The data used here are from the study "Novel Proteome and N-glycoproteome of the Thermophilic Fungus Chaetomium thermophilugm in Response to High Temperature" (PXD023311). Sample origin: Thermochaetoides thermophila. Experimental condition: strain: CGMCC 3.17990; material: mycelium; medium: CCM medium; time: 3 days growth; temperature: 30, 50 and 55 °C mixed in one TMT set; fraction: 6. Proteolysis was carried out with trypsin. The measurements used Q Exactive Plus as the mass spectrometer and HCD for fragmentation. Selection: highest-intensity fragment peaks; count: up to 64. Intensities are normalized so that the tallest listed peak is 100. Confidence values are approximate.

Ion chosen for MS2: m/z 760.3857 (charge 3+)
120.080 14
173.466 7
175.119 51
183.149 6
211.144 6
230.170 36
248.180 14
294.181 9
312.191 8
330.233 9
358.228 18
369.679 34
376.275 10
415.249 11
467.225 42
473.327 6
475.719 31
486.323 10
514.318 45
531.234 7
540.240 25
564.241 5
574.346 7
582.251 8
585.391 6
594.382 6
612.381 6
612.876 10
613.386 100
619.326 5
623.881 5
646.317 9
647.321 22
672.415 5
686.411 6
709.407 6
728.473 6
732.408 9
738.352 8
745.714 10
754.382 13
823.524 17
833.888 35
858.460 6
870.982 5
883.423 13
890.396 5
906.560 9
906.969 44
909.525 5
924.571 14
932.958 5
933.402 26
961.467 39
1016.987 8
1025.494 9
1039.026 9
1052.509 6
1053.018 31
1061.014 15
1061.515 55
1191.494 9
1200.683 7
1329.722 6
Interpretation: (+229.16)-QGVVPLTFEEPDRDYER (99%)
Precursor error: -3.5 ppm; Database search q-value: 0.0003; Protein: Aconitate hydratase, mitochondrial (CTHT_0062780, G0SE79); Protein's organism: Chaetomium thermophilum; Observed mass: 2278.135 Da
Peak annotations:
* 175.119 = y1
* 467.225 = y3
* 582.251 = y4
* 738.352 = y5
* 369.679 = y5²⁺
* 475.719 = y7²⁺
* 540.240 = y8²⁺
* 833.888 = y13²⁺
* 883.423 = y14²⁺
* 932.958 = y15²⁺
* 961.467 = y16²⁺
* 358.228 = b1
* 415.249 = b2
* 514.318 = b3
* 613.386 = b4
* 823.524 = b6
* 924.571 = b7
* 1200.683 = b9
* 1329.722 = b10
* 906.969 = b14²⁺
* 1053.018 = b16²⁺
* 564.241 = y4-H2O
* 933.402 = y7-NH3
* 531.234 = y8-H2O²⁺
* 1191.494 = y9-NH3
* 906.560 = b7-H2O
* 330.233 = a1
* 486.323 = a3
* 585.391 = a4
* 754.382 = parent-H2O³⁺
* 183.149 = int PL-CO
* 211.144 = int PL
* 294.181 = int PLT-H2O
* 312.191 = int PLT
* 120.080 = imm. F
* 230.170 = intact tag